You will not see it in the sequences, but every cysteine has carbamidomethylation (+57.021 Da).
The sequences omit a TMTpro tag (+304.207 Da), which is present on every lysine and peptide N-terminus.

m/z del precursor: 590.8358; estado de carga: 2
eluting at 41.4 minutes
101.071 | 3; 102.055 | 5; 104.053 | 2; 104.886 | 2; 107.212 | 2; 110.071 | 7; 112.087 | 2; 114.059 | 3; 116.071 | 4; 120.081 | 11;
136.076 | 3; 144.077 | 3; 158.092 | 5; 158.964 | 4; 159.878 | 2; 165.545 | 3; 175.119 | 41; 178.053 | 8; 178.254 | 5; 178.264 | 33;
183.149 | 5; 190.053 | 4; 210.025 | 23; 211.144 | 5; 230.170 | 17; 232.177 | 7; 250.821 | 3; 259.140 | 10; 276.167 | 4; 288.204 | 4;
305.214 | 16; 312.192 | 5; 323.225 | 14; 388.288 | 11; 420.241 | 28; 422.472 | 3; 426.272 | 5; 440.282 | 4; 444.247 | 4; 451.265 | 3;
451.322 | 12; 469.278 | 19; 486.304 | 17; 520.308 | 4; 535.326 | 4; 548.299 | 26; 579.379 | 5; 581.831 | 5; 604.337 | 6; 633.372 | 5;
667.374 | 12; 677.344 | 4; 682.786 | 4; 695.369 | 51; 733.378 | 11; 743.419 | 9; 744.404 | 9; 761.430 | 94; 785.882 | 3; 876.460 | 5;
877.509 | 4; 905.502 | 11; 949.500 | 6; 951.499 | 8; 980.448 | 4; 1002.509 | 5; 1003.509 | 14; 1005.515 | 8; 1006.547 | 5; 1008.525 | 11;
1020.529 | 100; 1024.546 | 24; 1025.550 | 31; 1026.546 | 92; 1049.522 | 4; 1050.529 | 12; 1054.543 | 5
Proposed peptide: DQFPLTR
Probability: 0.98
Modifications: only the fixed ones; Molecular formula: C47[13C]7H86N12[15N]2O15; Precursor mass error: -0.2 ppm; Explained intensity: 41%; Cleavages seen: 5 of 6; From protein: Striated muscle-specific serine/threonine-protein kinase (Speg, Q62407); Position in protein: 599-605; Taxon: Mus musculus; Precursor neutral mass: 1179.657 Da; Order not shown by the fragments: P4-L5
Matched peaks:
175.119	y1
276.167	y2
486.304	y4
633.372	y5
761.430	y6
420.241	b1
548.299	b2
695.369	b3
905.502	b5
1006.547	b6
158.092	y1-NH3
259.140	y2-NH3
469.278	y4-NH3
743.419	y6-H2O
744.404	y6-NH3
520.308	a2
667.374	a3
877.509	a5
581.831	p-H2O++
312.192	int(PLT)
101.071	Imm-Q
112.087	Imm-R-NH3
120.081	Imm-F
305.214	tag ion

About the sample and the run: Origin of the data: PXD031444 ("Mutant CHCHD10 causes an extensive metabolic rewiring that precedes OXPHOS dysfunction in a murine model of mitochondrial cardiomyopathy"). The biological material was derived from Mus musculus. Experimental condition: material: heart. Protease: trypsin. The spectra come from Orbitrap Fusion Lumos, and fragmentation was by HCD.